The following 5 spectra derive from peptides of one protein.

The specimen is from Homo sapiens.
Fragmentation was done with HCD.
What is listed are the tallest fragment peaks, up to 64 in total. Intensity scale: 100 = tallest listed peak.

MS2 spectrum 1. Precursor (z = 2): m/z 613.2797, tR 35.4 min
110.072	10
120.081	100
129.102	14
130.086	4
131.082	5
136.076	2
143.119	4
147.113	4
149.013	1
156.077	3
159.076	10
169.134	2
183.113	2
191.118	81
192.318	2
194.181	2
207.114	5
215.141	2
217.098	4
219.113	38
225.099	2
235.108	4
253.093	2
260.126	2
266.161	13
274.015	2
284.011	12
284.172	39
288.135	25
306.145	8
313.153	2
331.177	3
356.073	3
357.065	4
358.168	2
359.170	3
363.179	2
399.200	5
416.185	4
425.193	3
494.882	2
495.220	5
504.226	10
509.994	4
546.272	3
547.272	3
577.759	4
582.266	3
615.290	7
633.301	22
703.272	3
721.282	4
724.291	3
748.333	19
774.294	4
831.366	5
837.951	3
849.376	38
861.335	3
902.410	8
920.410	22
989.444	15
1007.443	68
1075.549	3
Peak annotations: 110.072 = imm(H) | 120.081 = imm(F) | 129.102 = y1-18 | 130.086 = y1-17 | 131.082 = internal-SA-28 | 147.113 = y1 | 159.076 = internal-SA | 191.118 = a2 | 207.114 = internal-FS-28 | 217.098 = internal-FS-18 | 219.113 = b2 | 225.099 = internal-DH-28 | 235.108 = internal-FS | 253.093 = internal-DH | 260.126 = internal-SAT | 266.161 = y2-18 | 284.172 = y2 | 288.135 = b3-18 | 306.145 = b3 | 359.170 = b4-18 | 399.200 = y3 | 416.185 = y7-18(2+) | 425.193 = y7(2+) | 495.220 = y9-18(2+) | 504.226 = y9(2+) | 546.272 = y4 | 577.759 = y10(2+) | 615.290 = y5-18 | 633.301 = y5 | 748.333 = y6 | 831.366 = y7-18 | 849.376 = y7 | 902.410 = y8-18 | 920.410 = y8 | 989.444 = y9-18 | 1007.443 = y9
Ranking:
1. AFSATDSFDHK 0.99

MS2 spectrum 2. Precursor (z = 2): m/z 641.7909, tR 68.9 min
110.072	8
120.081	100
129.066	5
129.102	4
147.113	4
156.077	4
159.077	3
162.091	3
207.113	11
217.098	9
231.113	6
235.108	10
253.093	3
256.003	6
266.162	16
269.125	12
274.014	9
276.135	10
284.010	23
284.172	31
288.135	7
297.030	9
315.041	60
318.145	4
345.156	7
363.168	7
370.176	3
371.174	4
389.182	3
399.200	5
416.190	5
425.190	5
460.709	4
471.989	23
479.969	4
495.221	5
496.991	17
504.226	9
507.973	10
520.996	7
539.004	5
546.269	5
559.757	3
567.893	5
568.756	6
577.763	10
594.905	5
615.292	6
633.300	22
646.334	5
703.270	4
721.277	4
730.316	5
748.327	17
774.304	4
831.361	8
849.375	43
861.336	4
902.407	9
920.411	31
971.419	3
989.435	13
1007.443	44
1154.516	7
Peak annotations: 110.072 = imm(H) | 120.081 = imm(F) | 129.066 = b2 | 129.102 = y1-18 | 147.113 = y1 | 159.077 = internal-SA | 207.113 = internal-FS-28 | 217.098 = internal-FS-18 | 235.108 = internal-FS | 253.093 = internal-DH | 266.162 = y2-18 | 276.135 = b3 | 284.172 = y2 | 345.156 = b4-18 | 363.168 = b4 | 399.200 = y3 | 416.190 = b5-18 | 425.190 = y7(2+) | 460.709 = y8(2+) | 495.221 = y9-18(2+) | 504.226 = y9(2+) | 546.269 = y4 | 568.756 = y10-18(2+) | 577.763 = y10(2+) | 615.292 = y5-18 | 633.300 = y5 | 730.316 = y6-18 | 748.327 = y6 | 831.361 = y7-18 | 849.375 = y7 | 902.407 = y8-18 | 920.411 = y8 | 989.435 = y9-18 | 1007.443 = y9 | 1154.516 = y10
Ranking:
1. GAFSATDSFDHK 0.99

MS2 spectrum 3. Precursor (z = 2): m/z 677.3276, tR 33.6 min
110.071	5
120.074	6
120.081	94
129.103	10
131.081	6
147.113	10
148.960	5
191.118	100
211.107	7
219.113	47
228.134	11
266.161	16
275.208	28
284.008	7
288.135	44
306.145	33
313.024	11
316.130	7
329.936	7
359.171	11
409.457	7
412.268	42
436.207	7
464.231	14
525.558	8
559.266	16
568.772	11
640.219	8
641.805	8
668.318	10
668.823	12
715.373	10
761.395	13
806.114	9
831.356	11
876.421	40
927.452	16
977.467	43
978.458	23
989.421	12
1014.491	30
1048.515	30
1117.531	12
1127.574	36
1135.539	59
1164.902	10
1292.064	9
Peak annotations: 110.071 = imm(H) | 120.081 = imm(F) | 129.103 = y1-18 | 147.113 = y1 | 191.118 = a2 | 219.113 = b2 | 266.161 = internal-HK | 275.208 = y2 | 288.135 = b3-18 | 306.145 = b3 | 359.171 = b4-18 | 412.268 = y3 | 559.266 = y10-18(2+) | 641.805 = y11(2+) | 668.318 = p-18(2+) | 668.823 = p-18(2+) 13C | 761.395 = y6 | 876.421 = y7 | 977.467 = y8 | 1048.515 = y9 | 1117.531 = y10-18 | 1135.539 = y10
Ranking:
1. AFSATDSFDHKK 0.99

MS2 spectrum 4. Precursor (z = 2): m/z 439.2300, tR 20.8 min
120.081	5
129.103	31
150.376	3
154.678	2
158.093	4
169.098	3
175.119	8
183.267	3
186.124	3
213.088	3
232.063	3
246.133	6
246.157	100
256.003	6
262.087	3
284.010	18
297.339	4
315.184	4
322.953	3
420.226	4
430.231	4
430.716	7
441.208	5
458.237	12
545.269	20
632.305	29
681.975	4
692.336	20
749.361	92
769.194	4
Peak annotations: 120.081 = imm(F) | 158.093 = y1-17 | 169.098 = b2-17 | 175.119 = y1 | 186.124 = b2 | 213.088 = internal-PD | 246.157 = y2 | 315.184 = b3-18 | 420.226 = b4 | 430.716 = p-17(2+) | 441.208 = y4-17 | 458.237 = y4 | 545.269 = y5 | 632.305 = b6 | 692.336 = y6 | 749.361 = y7
Ranking:
1. KGFSPDAR 0.99

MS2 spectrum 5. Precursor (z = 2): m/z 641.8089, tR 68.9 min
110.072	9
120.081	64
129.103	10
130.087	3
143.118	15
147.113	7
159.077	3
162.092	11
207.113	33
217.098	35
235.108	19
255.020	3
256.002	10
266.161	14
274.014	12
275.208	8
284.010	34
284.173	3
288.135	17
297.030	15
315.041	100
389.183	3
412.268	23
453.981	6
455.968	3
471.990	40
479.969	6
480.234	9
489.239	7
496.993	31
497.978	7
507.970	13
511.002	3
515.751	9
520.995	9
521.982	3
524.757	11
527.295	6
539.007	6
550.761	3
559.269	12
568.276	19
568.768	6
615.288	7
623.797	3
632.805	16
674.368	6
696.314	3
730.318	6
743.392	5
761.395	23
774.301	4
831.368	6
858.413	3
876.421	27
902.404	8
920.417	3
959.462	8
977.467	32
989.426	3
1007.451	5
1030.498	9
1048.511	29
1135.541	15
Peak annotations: 110.072 = imm(H) | 120.081 = imm(F) | 129.103 = y1-18 | 130.087 = y1-17 | 147.113 = y1 | 159.077 = internal-SA | 207.113 = a2 | 217.098 = b2-18 | 235.108 = b2 | 266.161 = internal-HK | 275.208 = y2 | 288.135 = b3-18 | 389.183 = b4-18 | 412.268 = y3 | 480.234 = y8-18(2+) | 489.239 = y8(2+) | 515.751 = y9-18(2+) | 524.757 = y9(2+) | 527.295 = y4 | 559.269 = y10-18(2+) | 568.276 = y10(2+) | 632.805 = p-18(2+) | 674.368 = y5 | 743.392 = y6-18 | 761.395 = y6 | 858.413 = y7-18 | 876.421 = y7 | 959.462 = y8-18 | 977.467 = y8 | 1030.498 = y9-18 | 1048.511 = y9 | 1135.541 = y10
Ranking:
1. FSATDSFDHKK 0.99

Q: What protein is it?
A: Parvalbumin alpha (PVALB, P20472).

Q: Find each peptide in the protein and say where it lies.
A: GAFSATDSFDHK (17-28), AFSATDSFDHK (18-28), AFSATDSFDHKK (18-29), FSATDSFDHKK (19-29), KGFSPDAR (69-76).

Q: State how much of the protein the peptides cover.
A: 19% (21 of 110 residues).